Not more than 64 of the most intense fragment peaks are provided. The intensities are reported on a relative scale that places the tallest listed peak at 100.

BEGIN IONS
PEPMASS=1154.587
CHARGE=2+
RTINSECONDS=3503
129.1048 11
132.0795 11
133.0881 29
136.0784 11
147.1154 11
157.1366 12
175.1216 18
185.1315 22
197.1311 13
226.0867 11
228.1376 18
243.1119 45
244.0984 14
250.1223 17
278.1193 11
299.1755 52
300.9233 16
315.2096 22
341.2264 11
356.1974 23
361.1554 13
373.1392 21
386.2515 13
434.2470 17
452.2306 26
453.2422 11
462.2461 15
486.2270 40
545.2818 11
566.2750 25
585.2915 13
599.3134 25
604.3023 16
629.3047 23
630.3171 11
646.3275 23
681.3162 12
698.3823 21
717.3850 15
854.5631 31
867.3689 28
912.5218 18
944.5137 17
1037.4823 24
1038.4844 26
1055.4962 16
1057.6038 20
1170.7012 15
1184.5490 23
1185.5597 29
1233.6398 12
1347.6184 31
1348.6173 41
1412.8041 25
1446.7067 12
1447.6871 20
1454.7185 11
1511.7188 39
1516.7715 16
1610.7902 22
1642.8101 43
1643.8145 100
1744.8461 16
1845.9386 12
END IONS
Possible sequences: {"DQELIVVGGGDSAVEEGTYLTR": 0.90}
Elemental formula: C98H158N26O38; Calculated mass: 2307.1230 Da; Bond coverage: 7 of 21; Source protein: Thioredoxin reductase (trxB, A0A1D2LGG2); Position in protein: 146-167
Fragment matches:
- 486.2270: b4+
- 1511.7188: y15+
- 599.3134: b5+
- 1610.7902: y16+
- 373.1392: b3+
- 698.3823: b6+
- 175.1216: y1+
- 244.0984: b2+
- 136.0784: immonium Y
- 226.0867: b2-H2O+

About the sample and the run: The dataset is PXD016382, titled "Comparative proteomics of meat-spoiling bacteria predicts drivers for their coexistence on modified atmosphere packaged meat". Conditions of this sample: material: bacterial cells; medium: meat simulation medium; time: exponential growth phase. Digestion protease: trypsin. Fragmentation: HCD; instrument: Q Exactive HF-X.